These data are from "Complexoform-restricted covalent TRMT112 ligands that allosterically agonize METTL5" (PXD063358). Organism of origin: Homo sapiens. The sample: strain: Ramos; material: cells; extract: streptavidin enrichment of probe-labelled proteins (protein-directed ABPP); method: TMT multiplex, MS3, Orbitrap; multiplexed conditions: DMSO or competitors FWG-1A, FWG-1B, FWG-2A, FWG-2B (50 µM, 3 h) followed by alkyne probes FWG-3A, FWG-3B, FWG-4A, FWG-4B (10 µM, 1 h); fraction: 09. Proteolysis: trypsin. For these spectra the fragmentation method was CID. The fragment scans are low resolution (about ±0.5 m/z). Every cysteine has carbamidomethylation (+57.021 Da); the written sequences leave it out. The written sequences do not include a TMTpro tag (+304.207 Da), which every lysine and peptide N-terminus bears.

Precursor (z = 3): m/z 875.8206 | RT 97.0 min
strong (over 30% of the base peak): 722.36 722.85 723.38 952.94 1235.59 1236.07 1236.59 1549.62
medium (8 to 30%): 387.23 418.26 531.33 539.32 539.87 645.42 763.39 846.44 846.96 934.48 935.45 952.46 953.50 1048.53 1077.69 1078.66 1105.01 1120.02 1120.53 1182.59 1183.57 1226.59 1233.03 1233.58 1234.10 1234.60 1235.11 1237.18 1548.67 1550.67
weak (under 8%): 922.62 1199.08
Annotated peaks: y3 = 387.23, b1 = 418.26, b2 = 531.33, b4^2 = 539.32, b3 = 645.42, y6 = 722.36, b8^2 = 722.85, b10^2 = 846.96, y8 = 934.48, b12^2 = 952.94, y16^2 = 1048.53, b4 = 1077.69, b4 13C = 1078.66, y17^2 = 1105.01, b15^2 = 1120.53, y10 = 1182.59, y10 13C = 1183.57, b17^2 = 1226.59, y14 = 1548.67
Likeliest peptide: LINKPGPDTFPDYGDVLR
Estimated probability: 99%
Calculated monoisotopic mass: 2624.4459 Da
Matched intensity: 52%
Backbone bonds with an ion: 9 of 17
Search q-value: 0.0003
Species: Homo sapiens
Order not fixed by the main ion series: P5-D8, T9-F10, P11-D12, Y13-D15, V16-L17